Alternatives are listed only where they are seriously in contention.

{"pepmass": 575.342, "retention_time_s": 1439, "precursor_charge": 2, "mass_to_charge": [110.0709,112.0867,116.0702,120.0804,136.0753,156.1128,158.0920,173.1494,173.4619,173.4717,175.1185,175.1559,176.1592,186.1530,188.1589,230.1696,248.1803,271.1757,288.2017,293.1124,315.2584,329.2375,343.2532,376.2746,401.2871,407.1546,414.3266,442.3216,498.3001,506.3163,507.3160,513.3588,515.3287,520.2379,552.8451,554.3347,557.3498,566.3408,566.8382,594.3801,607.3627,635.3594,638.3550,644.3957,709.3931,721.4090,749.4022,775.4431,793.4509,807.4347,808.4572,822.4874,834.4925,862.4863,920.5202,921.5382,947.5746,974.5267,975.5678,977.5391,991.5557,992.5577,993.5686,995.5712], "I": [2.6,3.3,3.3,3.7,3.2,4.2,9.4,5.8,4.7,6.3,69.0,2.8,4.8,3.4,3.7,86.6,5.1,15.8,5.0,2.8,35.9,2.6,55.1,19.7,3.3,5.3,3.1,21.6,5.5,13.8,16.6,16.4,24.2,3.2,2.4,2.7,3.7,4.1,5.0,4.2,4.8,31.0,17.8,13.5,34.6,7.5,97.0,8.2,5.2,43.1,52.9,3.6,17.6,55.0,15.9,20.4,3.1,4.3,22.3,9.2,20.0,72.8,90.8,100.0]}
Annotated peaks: 175.1185 is y1 +R, 288.2017 is y2 +L, 401.2871 is y3 +I, 515.3287 is y4 +N, 807.4347 is y6 +YE, 343.2532 is b1 +[TMT6plex]-I, 506.3163 is b2 +Y, 635.3594 is b3 +E, 749.4022 is b4 +N, 862.4863 is b5 +I, 975.5678 is b6 +L, 158.0920 is y1-NH3, 271.1757 is y2-NH3, 498.3001 is y4-NH3, 315.2584 is a1, 607.3627 is a3, 721.4090 is a4, 834.4925 is a5, 947.5746 is a6, 566.3408 is precursor-H2O 2+, 293.1124 is YE internal, 407.1546 is YEN internal, 520.2379 is YENI internal, 112.0867 is imm. R-NH3, 136.0753 is imm. Y, 230.1696 is cleaved tag, 566.8382 is precursor-H2O 2+ 13C
Candidate: [TMT6plex]-IYENILR
Reliability: almost certain, 99%
Mods: a TMT 6/10/11-plex tag on the N-terminus | Molecular formula: C50[13C]4H89N12[15N]O14 | Calculated monoisotopic mass: 1148.6756 Da | Intensity explained: 51% | Bond coverage: 6 of 6 | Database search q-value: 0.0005 | From protein: cAMP-dependent protein kinase (CTHT_0023760, G0S518) | Protein's organism: Chaetomium thermophilum | Observed mass: 1148.669 Da | Stretches of unproven order: none

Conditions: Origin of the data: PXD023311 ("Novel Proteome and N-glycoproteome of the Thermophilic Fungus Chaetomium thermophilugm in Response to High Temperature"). Sample: Thermochaetoides thermophila. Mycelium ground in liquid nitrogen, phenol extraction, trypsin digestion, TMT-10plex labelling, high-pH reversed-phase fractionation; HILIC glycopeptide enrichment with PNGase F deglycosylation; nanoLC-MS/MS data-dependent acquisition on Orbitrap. Digest: trypsin. Instrument: Q Exactive Plus (fragmentation by HCD).